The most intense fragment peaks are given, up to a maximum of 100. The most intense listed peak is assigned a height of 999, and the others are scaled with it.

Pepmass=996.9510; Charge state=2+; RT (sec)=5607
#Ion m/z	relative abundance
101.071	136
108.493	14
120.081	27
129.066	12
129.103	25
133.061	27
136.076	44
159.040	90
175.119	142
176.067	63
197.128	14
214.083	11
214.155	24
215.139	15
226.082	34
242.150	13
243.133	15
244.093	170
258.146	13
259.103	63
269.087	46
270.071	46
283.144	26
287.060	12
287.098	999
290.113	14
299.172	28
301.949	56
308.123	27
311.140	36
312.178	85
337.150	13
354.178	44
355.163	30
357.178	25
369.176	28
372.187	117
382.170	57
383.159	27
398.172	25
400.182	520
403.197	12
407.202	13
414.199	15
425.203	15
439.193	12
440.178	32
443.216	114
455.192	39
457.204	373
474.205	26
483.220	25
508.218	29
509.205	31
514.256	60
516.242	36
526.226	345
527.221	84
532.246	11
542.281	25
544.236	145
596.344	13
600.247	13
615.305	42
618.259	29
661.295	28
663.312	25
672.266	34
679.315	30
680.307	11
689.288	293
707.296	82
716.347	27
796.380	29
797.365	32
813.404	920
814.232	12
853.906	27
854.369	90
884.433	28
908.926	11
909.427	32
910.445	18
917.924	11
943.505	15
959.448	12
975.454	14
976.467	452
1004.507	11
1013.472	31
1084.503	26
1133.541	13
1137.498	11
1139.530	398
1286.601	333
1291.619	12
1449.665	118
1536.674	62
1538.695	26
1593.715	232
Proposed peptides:
  [+43.0058]-DQIGSYFYYPTTAMHR: 90%
Formula: C90H125N23O27S
Precursor mass error: +1.9 ppm
Bond coverage: 15 of 15
Stretches of unproven order: none
Identified fragments:
m/z 101.071: immonium Q
m/z 120.081: immonium F
m/z 136.076: immonium Y
m/z 159.040: b1
m/z 175.119: y1
m/z 214.155: int(QI-CO)
m/z 242.150: int(QI)
m/z 258.146: int(IGS)
m/z 259.103: a2
m/z 269.087: b2-H2O
m/z 270.071: b2-NH3
m/z 283.144: int(YF-CO)
m/z 287.098: b2
m/z 290.113: int(GSY-H2O)
m/z 299.172: int(QIG)
m/z 308.123: int(GSY)
m/z 311.140: int(YF)
m/z 312.178: y2
m/z 372.187: a3
m/z 382.170: b3-H2O
m/z 383.159: b3-NH3
m/z 398.172: int(SYF)
m/z 400.182: b3
m/z 439.193: b4-H2O
m/z 440.178: b4-NH3
m/z 443.216: y3
m/z 455.192: int(GSYF)
m/z 457.204: b4
m/z 474.205: int(YFY)
m/z 514.256: y4
m/z 516.242: a5
m/z 526.226: b5-H2O
m/z 544.236: b5
m/z 615.305: y5
m/z 689.288: b6-H2O
m/z 707.296: b6
m/z 716.347: y6
m/z 796.380: y7-NH3
m/z 797.365: y13++
m/z 813.404: y7
m/z 853.906: y14++
m/z 854.369: b7
m/z 908.926: y15-H2O++
m/z 909.427: y15-NH3++
m/z 917.924: y15++
m/z 959.448: y8-NH3
m/z 976.467: y8
m/z 1139.530: y9
m/z 1286.601: y10
m/z 1449.665: y11
m/z 1593.715: y13

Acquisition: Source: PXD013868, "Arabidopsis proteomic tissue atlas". The origin of the sample is Arabidopsis thaliana. Recorded for this sample: strain: Columbia-0; genotype: wild type. The enzyme used for digestion was trypsin. Acquisition details: instrument Q Exactive HF, fragmentation HCD.